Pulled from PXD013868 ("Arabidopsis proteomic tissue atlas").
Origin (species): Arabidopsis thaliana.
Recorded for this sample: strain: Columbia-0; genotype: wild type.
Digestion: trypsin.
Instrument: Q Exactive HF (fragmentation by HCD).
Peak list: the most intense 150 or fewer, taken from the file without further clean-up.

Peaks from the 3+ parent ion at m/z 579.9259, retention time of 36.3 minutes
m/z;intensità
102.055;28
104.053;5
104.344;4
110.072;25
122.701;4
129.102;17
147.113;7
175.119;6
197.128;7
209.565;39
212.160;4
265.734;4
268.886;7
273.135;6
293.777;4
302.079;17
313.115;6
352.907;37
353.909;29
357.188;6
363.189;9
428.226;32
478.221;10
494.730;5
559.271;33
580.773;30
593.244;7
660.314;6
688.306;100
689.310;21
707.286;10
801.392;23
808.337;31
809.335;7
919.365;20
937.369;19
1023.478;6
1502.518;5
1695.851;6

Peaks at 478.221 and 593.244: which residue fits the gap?
The residue matching the gap of 115.023 is aspartate (D), residue mass 115.027.

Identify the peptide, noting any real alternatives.
RAEAMEIETNDDSEK - confident

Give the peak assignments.
147.113,y1
363.189,y3
478.221,y4
593.244,y5
707.286,y6
808.337,y7
937.369,y8
357.188,b3
428.226,b4
559.271,b5
688.306,b6
801.392,b7
129.102,y1-H2O
919.365,y8-H2O
660.314,a6
102.055,E immonium
104.053,M immonium
689.310,b6 M+1
809.335,y7 M+1

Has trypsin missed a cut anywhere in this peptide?
1: after R1.

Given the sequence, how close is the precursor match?
Theory gives m/z 579.9247; the error is then +2.0 ppm.

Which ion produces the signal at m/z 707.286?
m/z 707.286 is labelled y6, which refers to the last 6 residues (NDDSEK), charge 1+.

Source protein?
Probable disease resistance protein At4g33300 (At4g33300, Q9SZA7), residues 165 to 179; it is shared, with other genes numbering 2.